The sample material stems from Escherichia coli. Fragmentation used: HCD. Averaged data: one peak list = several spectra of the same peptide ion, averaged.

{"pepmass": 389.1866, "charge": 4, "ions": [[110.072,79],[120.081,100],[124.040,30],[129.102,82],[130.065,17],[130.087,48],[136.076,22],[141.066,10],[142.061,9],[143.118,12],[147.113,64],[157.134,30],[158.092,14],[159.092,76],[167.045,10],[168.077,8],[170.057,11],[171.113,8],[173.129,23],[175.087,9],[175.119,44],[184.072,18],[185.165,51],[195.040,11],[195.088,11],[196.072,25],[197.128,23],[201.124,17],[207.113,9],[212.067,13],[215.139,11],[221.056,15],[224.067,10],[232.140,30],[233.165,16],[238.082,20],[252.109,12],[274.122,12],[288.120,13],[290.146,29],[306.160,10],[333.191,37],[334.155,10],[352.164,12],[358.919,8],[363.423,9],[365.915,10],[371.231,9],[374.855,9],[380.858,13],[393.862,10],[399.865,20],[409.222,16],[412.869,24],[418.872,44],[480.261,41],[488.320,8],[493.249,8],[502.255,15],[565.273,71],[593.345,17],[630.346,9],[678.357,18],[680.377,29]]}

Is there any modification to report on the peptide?
Yes, list deamidation on N8.

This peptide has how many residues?
Residue count: 14.

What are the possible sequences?
NNAGGHAN[Deamidated]HSLFWK (highly likely); alternatively NN[Deamidated]AGGHANHSLFWK (less likely)

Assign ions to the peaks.
120.08 → Imm-F
129.10 → y1-18
110.07 → Imm-H
159.09 → Imm-W
147.11 → y1
130.09 → y1-17
418.87 → y11^3
480.26 → y3
333.19 → y2
680.38 → y5
173.13 → SL-28 internal
399.87 → y10^3
201.12 → SL internal
593.35 → y4
409.22 → y6^2
502.26 → y8^2
380.86 → y9^3
212.07 → b2-17
252.11 → GGH internal
195.09 → GH internal
306.16 → FW-28 internal
334.16 → FW internal
493.25 → y8-18^2

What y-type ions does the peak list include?
y1, y2, y3, y4, y5, y6, y8, y9, y10 and y11.

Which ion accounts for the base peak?
The ion Imm-F gives the peak at m/z 120.081; it corresponds to the immonium ion of phenylalanine.

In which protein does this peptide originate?
Superoxide dismutase [Mn] (sodA, P00448), residues 74 to 87.